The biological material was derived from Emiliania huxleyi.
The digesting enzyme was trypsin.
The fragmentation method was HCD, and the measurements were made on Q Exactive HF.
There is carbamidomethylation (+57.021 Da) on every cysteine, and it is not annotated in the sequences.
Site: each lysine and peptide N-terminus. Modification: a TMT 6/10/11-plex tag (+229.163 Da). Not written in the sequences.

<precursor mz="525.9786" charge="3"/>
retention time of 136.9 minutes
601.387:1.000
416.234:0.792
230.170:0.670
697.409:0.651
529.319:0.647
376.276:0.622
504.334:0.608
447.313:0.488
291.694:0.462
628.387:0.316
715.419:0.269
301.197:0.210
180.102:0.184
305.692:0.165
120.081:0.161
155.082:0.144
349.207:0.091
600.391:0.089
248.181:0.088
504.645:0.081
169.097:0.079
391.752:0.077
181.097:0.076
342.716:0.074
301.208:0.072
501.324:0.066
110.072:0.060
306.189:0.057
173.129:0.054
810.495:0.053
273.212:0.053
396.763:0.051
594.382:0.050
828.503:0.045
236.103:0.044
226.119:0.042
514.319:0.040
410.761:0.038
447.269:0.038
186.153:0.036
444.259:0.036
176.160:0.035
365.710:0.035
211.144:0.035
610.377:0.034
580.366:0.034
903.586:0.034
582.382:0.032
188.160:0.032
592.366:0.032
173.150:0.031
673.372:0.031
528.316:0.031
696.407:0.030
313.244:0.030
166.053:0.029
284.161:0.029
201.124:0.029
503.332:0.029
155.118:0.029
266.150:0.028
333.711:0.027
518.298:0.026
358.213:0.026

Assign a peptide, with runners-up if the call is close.
ADLVSLM(ox)PGAK
Confidence: firm, 99%

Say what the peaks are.
376.28 y1 | 447.31 y2 | 504.33 y3 | 601.39 y4 | 301.20 y4(2+) | 301.21 b1 | 416.23 b2 | 529.32 b3 | 628.39 b4 | 715.42 b5 | 828.50 b6 | 610.38 b4-H2O | 697.41 b5-H2O | 810.50 b6-H2O | 273.21 a1 | 501.32 a3 | 600.39 a4 | 504.65 prec-CH4SO(3+) | 155.08 int PG | 173.13 int SL-CO | 201.12 int SL | 226.12 int PGA | 230.17 intact tag